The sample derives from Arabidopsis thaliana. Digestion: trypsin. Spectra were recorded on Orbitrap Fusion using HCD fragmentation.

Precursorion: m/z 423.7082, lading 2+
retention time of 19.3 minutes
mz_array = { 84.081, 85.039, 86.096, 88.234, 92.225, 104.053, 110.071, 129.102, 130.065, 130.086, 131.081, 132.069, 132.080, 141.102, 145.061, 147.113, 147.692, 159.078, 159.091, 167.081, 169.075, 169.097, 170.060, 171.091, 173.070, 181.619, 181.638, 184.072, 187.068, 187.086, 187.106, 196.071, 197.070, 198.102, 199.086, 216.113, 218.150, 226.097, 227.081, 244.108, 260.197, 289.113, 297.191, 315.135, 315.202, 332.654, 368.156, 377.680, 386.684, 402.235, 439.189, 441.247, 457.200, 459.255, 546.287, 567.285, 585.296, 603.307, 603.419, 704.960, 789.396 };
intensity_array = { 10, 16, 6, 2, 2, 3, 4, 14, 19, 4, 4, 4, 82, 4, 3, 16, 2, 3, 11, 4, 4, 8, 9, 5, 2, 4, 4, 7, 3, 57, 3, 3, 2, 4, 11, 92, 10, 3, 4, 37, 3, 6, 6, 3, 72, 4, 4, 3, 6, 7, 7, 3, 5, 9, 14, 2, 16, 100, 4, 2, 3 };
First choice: GWGSGSPAK
Est. probability: 0.99
Molecular formula: C37H55N11O12
Calculated monoisotopic mass: 845.4032 Da
Error: -1.6 ppm
Share of listed intensity explained: 59%
Bond coverage: 7 of 8
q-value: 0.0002
Peak labels:
- 84.081: imm K-17
- 129.102: y1-18
- 130.086: y1-17
- 141.102: int PA-28
- 145.061: int GS
- 147.113: y1
- 159.091: imm W
- 169.097: int PA
- 216.113: a2
- 218.150: y2
- 226.097: b2-18
- 244.108: b2
- 289.113: int GSGS
- 297.191: y3-18
- 315.202: y3
- 386.684: y8-17(2+)
- 402.235: y4
- 441.247: y5-18
- 459.255: y5
- 546.287: y6
- 585.296: y7-18
- 603.307: y7